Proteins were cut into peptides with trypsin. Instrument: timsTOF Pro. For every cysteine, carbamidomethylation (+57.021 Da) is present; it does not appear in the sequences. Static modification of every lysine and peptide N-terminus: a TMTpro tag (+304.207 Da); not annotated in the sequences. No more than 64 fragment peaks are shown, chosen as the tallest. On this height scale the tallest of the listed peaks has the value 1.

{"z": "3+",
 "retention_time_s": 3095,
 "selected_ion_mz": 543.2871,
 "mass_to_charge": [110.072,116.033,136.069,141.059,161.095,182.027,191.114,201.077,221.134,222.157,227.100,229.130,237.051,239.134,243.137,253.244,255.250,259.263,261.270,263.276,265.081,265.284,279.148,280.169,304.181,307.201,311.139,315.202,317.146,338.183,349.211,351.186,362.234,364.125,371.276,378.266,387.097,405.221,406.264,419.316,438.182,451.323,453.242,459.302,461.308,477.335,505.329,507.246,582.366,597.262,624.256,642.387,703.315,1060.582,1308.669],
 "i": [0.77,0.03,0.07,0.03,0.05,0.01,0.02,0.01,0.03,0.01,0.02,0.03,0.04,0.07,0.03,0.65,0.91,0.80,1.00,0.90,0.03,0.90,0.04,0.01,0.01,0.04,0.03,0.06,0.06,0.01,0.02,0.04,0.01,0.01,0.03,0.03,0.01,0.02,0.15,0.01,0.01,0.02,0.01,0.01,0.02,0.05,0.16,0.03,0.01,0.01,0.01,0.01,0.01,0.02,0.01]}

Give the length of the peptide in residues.
Its length is 8 residues.

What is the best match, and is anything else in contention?
1. TVHDECMK 0.95

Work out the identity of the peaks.
immonium H (110.072), a1 (378.266), b1 (406.264), y1 (451.323), a2 (477.335), b2 (505.329), y2 (582.366), b3 (642.387)

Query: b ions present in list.
b1, b2 and b3.

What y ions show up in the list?
y1 and y2.